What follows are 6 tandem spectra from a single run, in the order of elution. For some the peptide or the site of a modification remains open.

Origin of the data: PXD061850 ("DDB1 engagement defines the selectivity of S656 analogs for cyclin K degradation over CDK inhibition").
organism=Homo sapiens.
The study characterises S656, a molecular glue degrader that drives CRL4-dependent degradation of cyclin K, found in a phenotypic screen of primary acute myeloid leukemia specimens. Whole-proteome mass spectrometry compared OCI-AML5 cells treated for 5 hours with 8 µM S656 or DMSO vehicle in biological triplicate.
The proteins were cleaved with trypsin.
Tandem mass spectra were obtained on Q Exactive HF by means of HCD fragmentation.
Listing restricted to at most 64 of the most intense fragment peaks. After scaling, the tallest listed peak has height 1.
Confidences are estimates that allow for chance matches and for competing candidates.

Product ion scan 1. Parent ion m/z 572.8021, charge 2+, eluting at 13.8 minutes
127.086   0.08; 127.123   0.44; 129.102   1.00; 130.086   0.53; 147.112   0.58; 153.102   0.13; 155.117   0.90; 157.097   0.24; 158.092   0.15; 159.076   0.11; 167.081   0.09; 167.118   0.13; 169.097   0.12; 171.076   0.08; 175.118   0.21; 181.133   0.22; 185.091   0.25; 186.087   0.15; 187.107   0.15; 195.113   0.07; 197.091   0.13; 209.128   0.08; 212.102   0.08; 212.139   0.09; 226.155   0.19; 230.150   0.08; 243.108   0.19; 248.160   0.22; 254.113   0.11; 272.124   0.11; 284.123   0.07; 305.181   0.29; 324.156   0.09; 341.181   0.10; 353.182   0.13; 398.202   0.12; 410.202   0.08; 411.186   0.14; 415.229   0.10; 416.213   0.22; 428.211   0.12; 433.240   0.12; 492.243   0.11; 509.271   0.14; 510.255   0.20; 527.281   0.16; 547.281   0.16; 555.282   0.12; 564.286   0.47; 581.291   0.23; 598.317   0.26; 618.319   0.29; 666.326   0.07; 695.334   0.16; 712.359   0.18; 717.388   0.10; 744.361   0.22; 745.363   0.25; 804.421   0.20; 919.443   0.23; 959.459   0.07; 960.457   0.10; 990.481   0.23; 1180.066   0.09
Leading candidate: [Delta:H(2)C(2)]-KADSVANQGTK (confidence 0.90)
Modified residues: an acetaldehyde adduct on the N-terminus
Explained peaks:
127.086   0.08 ?; 127.123   0.44 a1; 129.102   1.00 y1-H2O; 130.086   0.53 y1-NH3; 147.112   0.58 y1; 153.102   0.13 ?; 155.117   0.90 b1; 157.097   0.24 ?; 158.092   0.15 AN-CO internal; 159.076   0.11 GT internal; 167.081   0.09 ?; 167.118   0.13 ?; 169.097   0.12 SV-H2O internal; 171.076   0.08 ?; 175.118   0.21 ?; 181.133   0.22 ?; 185.091   0.25 ?; 186.087   0.15 AN internal; 187.107   0.15 SV internal; 195.113   0.07 ?; 197.091   0.13 ?; 209.128   0.08 b2-NH3; 212.102   0.08 ?; 212.139   0.09 ?; 226.155   0.19 b2; 230.150   0.08 y2-H2O; 243.108   0.19 NQ internal; 248.160   0.22 y2; 254.113   0.11 ?; 272.124   0.11 ?; 284.123   0.07 ?; 305.181   0.29 y3; 324.156   0.09 b3-NH3; 341.181   0.10 b3; 353.182   0.13 ?; 398.202   0.12 ?; 410.202   0.08 b4-H2O; 411.186   0.14 b4-NH3; 415.229   0.10 y4-H2O; 416.213   0.22 y4-NH3; 428.211   0.12 b4; 433.240   0.12 y4; 492.243   0.11 ?; 509.271   0.14 b5-H2O; 510.255   0.20 b5-NH3; 527.281   0.16 b5; 547.281   0.16 y5; 555.282   0.12 ?; 564.286   0.47 prec-NH3^2; 581.291   0.23 b6-NH3; 598.317   0.26 b6; 618.319   0.29 y6; 666.326   0.07 ?; 695.334   0.16 b7-NH3; 712.359   0.18 b7; 717.388   0.10 y7; 744.361   0.22 ?; 745.363   0.25 ?; 804.421   0.20 y8; 919.443   0.23 y9; 959.459   0.07 ?; 960.457   0.10 ?; 990.481   0.23 y10; 1180.066   0.09 ?

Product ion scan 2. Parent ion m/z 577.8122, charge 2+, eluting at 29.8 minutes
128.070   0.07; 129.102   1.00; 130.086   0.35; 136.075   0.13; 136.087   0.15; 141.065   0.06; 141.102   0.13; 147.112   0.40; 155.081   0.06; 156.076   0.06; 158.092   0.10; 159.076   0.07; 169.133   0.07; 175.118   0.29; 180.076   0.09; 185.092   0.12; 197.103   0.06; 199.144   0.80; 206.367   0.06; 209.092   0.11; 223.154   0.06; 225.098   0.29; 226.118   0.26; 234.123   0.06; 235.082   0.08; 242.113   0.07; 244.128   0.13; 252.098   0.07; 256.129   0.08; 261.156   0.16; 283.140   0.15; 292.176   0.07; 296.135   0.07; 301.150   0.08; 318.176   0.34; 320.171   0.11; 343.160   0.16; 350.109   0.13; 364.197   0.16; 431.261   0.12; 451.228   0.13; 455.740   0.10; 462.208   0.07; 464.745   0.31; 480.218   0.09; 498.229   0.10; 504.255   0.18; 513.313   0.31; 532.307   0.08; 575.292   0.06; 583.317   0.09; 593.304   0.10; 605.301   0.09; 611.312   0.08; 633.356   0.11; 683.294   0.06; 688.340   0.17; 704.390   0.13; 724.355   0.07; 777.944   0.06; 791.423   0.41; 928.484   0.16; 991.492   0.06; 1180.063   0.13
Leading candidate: [Delta:H(2)C(2)]-SLHSATTIGNK (confidence 0.90)
Modified residues: an acetaldehyde adduct on the N-terminus
Explained peaks:
128.070   0.07 ?; 129.102   1.00 y1-H2O; 130.086   0.35 y1-NH3; 136.075   0.13 ?; 136.087   0.15 ?; 141.065   0.06 SA-H2O internal; 141.102   0.13 ?; 147.112   0.40 y1; 155.081   0.06 ?; 156.076   0.06 ?; 158.092   0.10 ?; 159.076   0.07 SA internal; 169.133   0.07 ?; 175.118   0.29 ?; 180.076   0.09 ?; 185.092   0.12 ?; 197.103   0.06 HS-CO internal; 199.144   0.80 a2; 206.367   0.06 ?; 209.092   0.11 ?; 223.154   0.06 ?; 225.098   0.29 HS internal; 226.118   0.26 ?; 234.123   0.06 ?; 235.082   0.08 ?; 242.113   0.07 ?; 244.128   0.13 y2-NH3; 252.098   0.07 ?; 256.129   0.08 ?; 261.156   0.16 y2; 283.140   0.15 ?; 292.176   0.07 ?; 296.135   0.07 HSA internal; 301.150   0.08 y3-NH3; 318.176   0.34 y3; 320.171   0.11 ?; 343.160   0.16 ?; 350.109   0.13 ?; 364.197   0.16 b3; 431.261   0.12 y4; 451.228   0.13 b4; 455.740   0.10 y9-H2O^2; 462.208   0.07 ?; 464.745   0.31 y9^2; 480.218   0.09 ?; 498.229   0.10 ?; 504.255   0.18 b5-H2O; 513.313   0.31 ?; 532.307   0.08 y5; 575.292   0.06 ?; 583.317   0.09 ?; 593.304   0.10 ?; 605.301   0.09 b6-H2O; 611.312   0.08 ?; 633.356   0.11 y6; 683.294   0.06 ?; 688.340   0.17 ?; 704.390   0.13 y7; 724.355   0.07 b7; 777.944   0.06 ?; 791.423   0.41 y8; 928.484   0.16 y9; 991.492   0.06 ?; 1180.063   0.13 ?

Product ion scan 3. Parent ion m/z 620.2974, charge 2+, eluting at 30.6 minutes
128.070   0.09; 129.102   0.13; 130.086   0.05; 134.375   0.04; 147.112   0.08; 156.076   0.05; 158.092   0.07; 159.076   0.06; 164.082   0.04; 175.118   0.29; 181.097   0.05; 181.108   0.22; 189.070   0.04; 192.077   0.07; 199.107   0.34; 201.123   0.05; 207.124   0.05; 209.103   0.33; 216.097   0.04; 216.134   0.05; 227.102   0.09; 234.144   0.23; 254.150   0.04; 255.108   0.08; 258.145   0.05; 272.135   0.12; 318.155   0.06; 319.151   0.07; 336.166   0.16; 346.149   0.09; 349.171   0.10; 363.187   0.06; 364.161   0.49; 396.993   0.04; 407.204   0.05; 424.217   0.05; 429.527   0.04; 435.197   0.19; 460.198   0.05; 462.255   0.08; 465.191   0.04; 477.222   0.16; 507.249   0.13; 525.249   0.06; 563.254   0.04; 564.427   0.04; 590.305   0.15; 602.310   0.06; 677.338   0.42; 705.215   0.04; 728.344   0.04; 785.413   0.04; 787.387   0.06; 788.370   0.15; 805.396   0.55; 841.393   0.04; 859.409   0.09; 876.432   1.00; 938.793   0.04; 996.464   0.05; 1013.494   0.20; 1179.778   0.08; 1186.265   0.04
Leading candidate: [Delta:H(2)C(2)]-EAHAQSIGMNR (confidence 0.90)
Modified residues: an acetaldehyde adduct on the N-terminus
Explained peaks:
128.070   0.09 a1; 129.102   0.13 ?; 130.086   0.05 ?; 134.375   0.04 ?; 147.112   0.08 ?; 156.076   0.05 ?; 158.092   0.07 y1-NH3; 159.076   0.06 ?; 164.082   0.04 ?; 175.118   0.29 y1; 181.097   0.05 ?; 181.108   0.22 AH-CO internal; 189.070   0.04 GM internal; 192.077   0.07 ?; 199.107   0.34 a2; 201.123   0.05 SI internal; 207.124   0.05 ?; 209.103   0.33 AH internal; 216.097   0.04 QS internal; 216.134   0.05 ?; 227.102   0.09 b2; 234.144   0.23 ?; 254.150   0.04 ?; 255.108   0.08 ?; 258.145   0.05 SIG internal; 272.135   0.12 y2-NH3; 318.155   0.06 ?; 319.151   0.07 ?; 336.166   0.16 a3; 346.149   0.09 b3-H2O; 349.171   0.10 ?; 363.187   0.06 ?; 364.161   0.49 b3; 396.993   0.04 ?; 407.204   0.05 a4; 424.217   0.05 ?; 429.527   0.04 ?; 435.197   0.19 b4; 460.198   0.05 y4-NH3; 462.255   0.08 ?; 465.191   0.04 ?; 477.222   0.16 y4; 507.249   0.13 y9^2; 525.249   0.06 ?; 563.254   0.04 b5; 564.427   0.04 ?; 590.305   0.15 y5; 602.310   0.06 ?; 677.338   0.42 y6; 705.215   0.04 ?; 728.344   0.04 ?; 785.413   0.04 ?; 787.387   0.06 y7-H2O; 788.370   0.15 y7-NH3; 805.396   0.55 y7; 841.393   0.04 ?; 859.409   0.09 y8-NH3; 876.432   1.00 y8; 938.793   0.04 ?; 996.464   0.05 y9-NH3; 1013.494   0.20 y9; 1179.778   0.08 ?; 1186.265   0.04 ?

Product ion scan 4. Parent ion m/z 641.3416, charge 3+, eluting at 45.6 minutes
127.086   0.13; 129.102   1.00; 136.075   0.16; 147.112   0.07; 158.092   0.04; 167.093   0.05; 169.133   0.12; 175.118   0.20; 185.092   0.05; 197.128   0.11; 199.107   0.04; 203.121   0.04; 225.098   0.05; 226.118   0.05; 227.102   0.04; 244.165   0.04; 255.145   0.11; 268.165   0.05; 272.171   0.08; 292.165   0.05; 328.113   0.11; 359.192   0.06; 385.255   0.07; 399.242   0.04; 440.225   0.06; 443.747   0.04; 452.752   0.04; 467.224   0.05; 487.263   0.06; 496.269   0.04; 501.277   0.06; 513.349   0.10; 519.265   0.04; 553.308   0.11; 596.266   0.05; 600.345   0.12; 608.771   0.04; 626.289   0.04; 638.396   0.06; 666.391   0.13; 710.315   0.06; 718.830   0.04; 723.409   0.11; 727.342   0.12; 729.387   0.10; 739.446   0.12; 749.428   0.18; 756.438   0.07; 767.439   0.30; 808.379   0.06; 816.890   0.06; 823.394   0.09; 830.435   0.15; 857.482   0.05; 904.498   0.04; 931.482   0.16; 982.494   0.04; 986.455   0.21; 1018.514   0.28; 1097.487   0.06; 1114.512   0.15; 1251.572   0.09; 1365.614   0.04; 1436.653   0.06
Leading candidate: [Carbamidomethyl]-RPELLTHSTTEVTQPR (confidence 0.70)
Explained peaks:
127.086   0.13 ?; 129.102   1.00 ?; 136.075   0.16 ?; 147.112   0.07 ?; 158.092   0.04 y1-NH3; 167.093   0.05 ?; 169.133   0.12 ?; 175.118   0.20 y1; 185.092   0.05 ?; 197.128   0.11 ?; 199.107   0.04 ?; 203.121   0.04 ?; 225.098   0.05 ?; 226.118   0.05 ?; 227.102   0.04 ?; 244.165   0.04 ?; 255.145   0.11 y2-NH3; 268.165   0.05 ?; 272.171   0.08 y2; 292.165   0.05 y5-NH3^2; 328.113   0.11 ?; 359.192   0.06 ?; 385.255   0.07 ?; 399.242   0.04 ?; 440.225   0.06 b3; 443.747   0.04 b7-H2O^2; 452.752   0.04 b7^2; 467.224   0.05 ?; 487.263   0.06 b8-H2O^2; 496.269   0.04 b8^2; 501.277   0.06 y4; 513.349   0.10 ?; 519.265   0.04 ?; 553.308   0.11 b4; 596.266   0.05 ?; 600.345   0.12 y5; 608.771   0.04 ?; 626.289   0.04 ?; 638.396   0.06 a5; 666.391   0.13 b5; 710.315   0.06 ?; 718.830   0.04 ?; 723.409   0.11 ?; 727.342   0.12 ?; 729.387   0.10 y6; 739.446   0.12 a6; 749.428   0.18 b6-H2O; 756.438   0.07 ?; 767.439   0.30 b6; 808.379   0.06 ?; 816.890   0.06 ?; 823.394   0.09 ?; 830.435   0.15 y7; 857.482   0.05 ?; 904.498   0.04 b7; 931.482   0.16 y8; 982.494   0.04 ?; 986.455   0.21 ?; 1018.514   0.28 y9; 1097.487   0.06 ?; 1114.512   0.15 ?; 1251.572   0.09 ?; 1365.614   0.04 ?; 1436.653   0.06 ?

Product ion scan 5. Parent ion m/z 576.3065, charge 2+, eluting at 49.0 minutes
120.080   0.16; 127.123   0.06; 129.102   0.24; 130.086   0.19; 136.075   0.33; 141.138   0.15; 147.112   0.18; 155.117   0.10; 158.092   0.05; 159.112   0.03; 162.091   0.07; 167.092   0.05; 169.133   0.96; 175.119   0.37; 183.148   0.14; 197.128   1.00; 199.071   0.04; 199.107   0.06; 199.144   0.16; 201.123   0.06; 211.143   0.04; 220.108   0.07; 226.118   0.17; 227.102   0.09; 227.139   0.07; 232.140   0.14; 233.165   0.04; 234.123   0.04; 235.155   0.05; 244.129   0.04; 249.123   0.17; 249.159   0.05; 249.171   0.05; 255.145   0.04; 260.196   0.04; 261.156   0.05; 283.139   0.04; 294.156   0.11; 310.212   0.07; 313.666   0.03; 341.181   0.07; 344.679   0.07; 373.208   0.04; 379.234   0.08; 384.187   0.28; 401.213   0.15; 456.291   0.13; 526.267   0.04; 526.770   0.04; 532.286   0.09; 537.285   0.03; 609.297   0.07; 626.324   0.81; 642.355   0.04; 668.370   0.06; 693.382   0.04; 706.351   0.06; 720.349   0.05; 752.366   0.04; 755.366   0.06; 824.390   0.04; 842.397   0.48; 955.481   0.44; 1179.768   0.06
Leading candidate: [Delta:H(2)C(2)]-VALSEPQPER (confidence 0.80)
Explained peaks:
120.080   0.16 ?; 127.123   0.06 ?; 129.102   0.24 ?; 130.086   0.19 ?; 136.075   0.33 ?; 141.138   0.15 ?; 147.112   0.18 ?; 155.117   0.10 ?; 158.092   0.05 y1-NH3; 159.112   0.03 ?; 162.091   0.07 ?; 167.092   0.05 ?; 169.133   0.96 a2; 175.119   0.37 y1; 183.148   0.14 ?; 197.128   1.00 b2; 199.071   0.04 ?; 199.107   0.06 EP-CO internal; 199.144   0.16 ?; 201.123   0.06 LS internal; 211.143   0.04 ?; 220.108   0.07 ?; 226.118   0.17 PQ internal; 227.102   0.09 EP internal; 227.139   0.07 ?; 232.140   0.14 ?; 233.165   0.04 ?; 234.123   0.04 ?; 235.155   0.05 ?; 244.129   0.04 ?; 249.123   0.17 ?; 249.159   0.05 ?; 249.171   0.05 ?; 255.145   0.04 ?; 260.196   0.04 ?; 261.156   0.05 ?; 283.139   0.04 ?; 294.156   0.11 ?; 310.212   0.07 b3; 313.666   0.03 y5^2; 341.181   0.07 ?; 344.679   0.07 ?; 373.208   0.04 ?; 379.234   0.08 b4-H2O; 384.187   0.28 y3-NH3; 401.213   0.15 y3; 456.291   0.13 ?; 526.267   0.04 ?; 526.770   0.04 ?; 532.286   0.09 ?; 537.285   0.03 ?; 609.297   0.07 y5-NH3; 626.324   0.81 y5; 642.355   0.04 ?; 668.370   0.06 ?; 693.382   0.04 ?; 706.351   0.06 ?; 720.349   0.05 ?; 752.366   0.04 ?; 755.366   0.06 y6; 824.390   0.04 y7-H2O; 842.397   0.48 y7; 955.481   0.44 y8; 1179.768   0.06 ?

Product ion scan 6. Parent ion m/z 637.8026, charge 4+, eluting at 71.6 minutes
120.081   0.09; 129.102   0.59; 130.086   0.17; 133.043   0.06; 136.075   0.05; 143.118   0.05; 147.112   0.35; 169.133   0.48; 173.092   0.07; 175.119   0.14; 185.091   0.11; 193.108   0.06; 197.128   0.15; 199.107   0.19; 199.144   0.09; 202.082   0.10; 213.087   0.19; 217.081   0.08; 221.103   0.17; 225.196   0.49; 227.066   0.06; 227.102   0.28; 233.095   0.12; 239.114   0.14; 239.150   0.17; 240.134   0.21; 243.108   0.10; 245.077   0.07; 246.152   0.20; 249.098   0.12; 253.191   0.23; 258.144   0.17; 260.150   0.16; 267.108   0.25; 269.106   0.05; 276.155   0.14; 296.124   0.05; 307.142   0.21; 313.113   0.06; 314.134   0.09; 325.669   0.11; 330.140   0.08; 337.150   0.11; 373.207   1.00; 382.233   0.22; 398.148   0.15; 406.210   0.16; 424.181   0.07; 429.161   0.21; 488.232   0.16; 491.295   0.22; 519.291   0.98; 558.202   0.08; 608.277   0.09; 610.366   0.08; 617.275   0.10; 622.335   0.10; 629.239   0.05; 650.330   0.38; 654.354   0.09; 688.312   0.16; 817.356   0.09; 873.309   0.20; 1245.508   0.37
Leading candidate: [Delta:H(2)C(2)]-ILEHMPVSNQKPDTDEAEDPEK (confidence 0.90)
Modified residues: an acetaldehyde adduct on the N-terminus
Explained peaks:
120.081   0.09 ?; 129.102   0.59 y1-H2O; 130.086   0.17 y1-NH3; 133.043   0.06 ?; 136.075   0.05 ?; 143.118   0.05 ?; 147.112   0.35 y1; 169.133   0.48 PV-CO internal; 173.092   0.07 ?; 175.119   0.14 ?; 185.091   0.11 PD-CO internal; 193.108   0.06 ?; 197.128   0.15 PV internal; 199.107   0.19 PE-CO internal; 199.144   0.09 ?; 202.082   0.10 SN internal; 213.087   0.19 PD internal; 217.081   0.08 DT internal; 221.103   0.17 ?; 225.196   0.49 a2; 227.066   0.06 DE-H2O internal; 227.102   0.28 PE internal; 233.095   0.12 ?; 239.114   0.14 EH-CO internal; 239.150   0.17 ?; 240.134   0.21 ?; 243.108   0.10 NQ internal; 245.077   0.07 DE internal; 246.152   0.20 ?; 249.098   0.12 EH-H2O internal; 253.191   0.23 b2; 258.144   0.17 y2-H2O; 260.150   0.16 b4^2; 267.108   0.25 EH internal; 269.106   0.05 HM internal; 276.155   0.14 y2; 296.124   0.05 PDT-H2O internal; 307.142   0.21 ?; 313.113   0.06 ?; 314.134   0.09 PDT internal; 325.669   0.11 b5^2; 330.140   0.08 SNQ internal; 337.150   0.11 ?; 373.207   1.00 y3; 382.233   0.22 b3; 398.148   0.15 EHM internal; 406.210   0.16 ?; 424.181   0.07 ?; 429.161   0.21 PDTD internal; 488.232   0.16 y4; 491.295   0.22 a4; 519.291   0.98 b4; 558.202   0.08 PDTDE internal; 608.277   0.09 ?; 610.366   0.08 ?; 617.275   0.10 y5; 622.335   0.10 a5; 629.239   0.05 PDTDEA internal; 650.330   0.38 b5; 654.354   0.09 PVSNQK internal; 688.312   0.16 y6; 817.356   0.09 y7; 873.309   0.20 ?; 1245.508   0.37 y11